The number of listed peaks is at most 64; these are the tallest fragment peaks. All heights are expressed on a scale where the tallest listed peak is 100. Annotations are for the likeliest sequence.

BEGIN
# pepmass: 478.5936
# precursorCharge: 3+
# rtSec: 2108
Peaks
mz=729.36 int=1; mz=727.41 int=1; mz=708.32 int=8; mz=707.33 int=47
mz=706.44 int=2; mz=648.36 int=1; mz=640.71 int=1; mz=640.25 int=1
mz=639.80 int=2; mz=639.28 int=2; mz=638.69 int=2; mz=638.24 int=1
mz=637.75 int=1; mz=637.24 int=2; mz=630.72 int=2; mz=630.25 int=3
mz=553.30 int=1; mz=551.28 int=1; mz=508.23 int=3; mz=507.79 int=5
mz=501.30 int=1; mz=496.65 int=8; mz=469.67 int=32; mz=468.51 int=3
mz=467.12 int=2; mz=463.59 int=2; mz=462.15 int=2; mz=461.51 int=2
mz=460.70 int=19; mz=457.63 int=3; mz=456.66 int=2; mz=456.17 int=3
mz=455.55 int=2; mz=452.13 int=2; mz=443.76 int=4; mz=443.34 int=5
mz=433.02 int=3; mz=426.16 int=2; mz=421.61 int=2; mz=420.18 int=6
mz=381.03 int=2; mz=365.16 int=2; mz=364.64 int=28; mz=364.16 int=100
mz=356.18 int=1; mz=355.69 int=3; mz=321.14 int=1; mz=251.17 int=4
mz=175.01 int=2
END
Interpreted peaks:
251.17: y4^2
364.16: y6^2 +PE
507.79: y9^2 +ATD
420.18: b1 +(tmtpro)-D
707.33: b4 +ATD
708.32: b4+i
Peptide call: (tmtpro)-DATDPEAVRR 99%
Mods: a TMTpro tag on the N-terminus
Monoisotopic mass: 1432.7595 Da
Matched intensity: 51%
Protein match: Uncharacterized protein (KY5_1572, A0A291Q498)
Taxon: Streptomyces formicae

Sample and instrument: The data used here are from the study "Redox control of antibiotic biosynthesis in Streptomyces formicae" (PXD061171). Sampled organism(s): Streptomyces formicae. Sample conditions: material: whole-cell biomass; medium: SFM agar; time: 5 days growth. Enzyme: trypsin. Note that the data were acquired on Orbitrap Eclipse with CID fragmentation. Fragment m/z values are accurate only to about 0.5.